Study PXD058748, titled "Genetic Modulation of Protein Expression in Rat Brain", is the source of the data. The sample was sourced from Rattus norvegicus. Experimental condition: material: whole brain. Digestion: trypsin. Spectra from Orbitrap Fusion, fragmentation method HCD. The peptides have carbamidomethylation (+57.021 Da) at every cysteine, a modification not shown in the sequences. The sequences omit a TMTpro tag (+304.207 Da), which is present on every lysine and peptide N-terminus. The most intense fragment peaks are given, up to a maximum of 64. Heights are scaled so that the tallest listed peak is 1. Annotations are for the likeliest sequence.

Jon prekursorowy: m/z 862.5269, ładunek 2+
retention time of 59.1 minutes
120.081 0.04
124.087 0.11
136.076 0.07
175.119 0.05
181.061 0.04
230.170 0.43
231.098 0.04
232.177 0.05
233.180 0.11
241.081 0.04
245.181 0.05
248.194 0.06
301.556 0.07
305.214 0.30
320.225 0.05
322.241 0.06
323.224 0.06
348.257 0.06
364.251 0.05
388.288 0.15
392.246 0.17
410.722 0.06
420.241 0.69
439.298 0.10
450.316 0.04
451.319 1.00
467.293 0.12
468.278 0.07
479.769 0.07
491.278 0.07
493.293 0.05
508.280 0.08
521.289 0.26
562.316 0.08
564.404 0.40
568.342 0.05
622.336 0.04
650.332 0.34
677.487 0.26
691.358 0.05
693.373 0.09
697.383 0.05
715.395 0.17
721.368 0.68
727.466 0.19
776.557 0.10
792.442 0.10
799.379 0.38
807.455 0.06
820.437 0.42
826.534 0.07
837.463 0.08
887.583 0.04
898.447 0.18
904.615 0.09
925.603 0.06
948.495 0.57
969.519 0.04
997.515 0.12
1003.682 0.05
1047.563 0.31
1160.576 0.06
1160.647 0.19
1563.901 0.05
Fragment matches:
* 451.319 = y1 +K
* 564.404 = y2 +I
* 677.487 = y3 +L
* 776.557 = y4 +V
* 904.615 = y5 +Q
* 1003.682 = y6 +V
* 392.246 = b1 +S
* 521.289 = b2 +E
* 650.332 = b3 +E
* 721.368 = b4 +A
* 820.437 = b5 +V
* 948.495 = b6 +Q
* 1047.563 = b7 +V
* 1160.647 = b8 +L
* 887.583 = y5-NH3
* 364.251 = a1
* 493.293 = a2
* 622.336 = a3
* 693.373 = a4
* 792.442 = a5
* 305.214 = tag ion
Plausible peptides:
- SEEAVQVLIK (high)
Intensity explained: 55%
Cleavages seen: 9 of 9
Measured neutral mass: 1723.039 Da
Residues the ladder does not order: none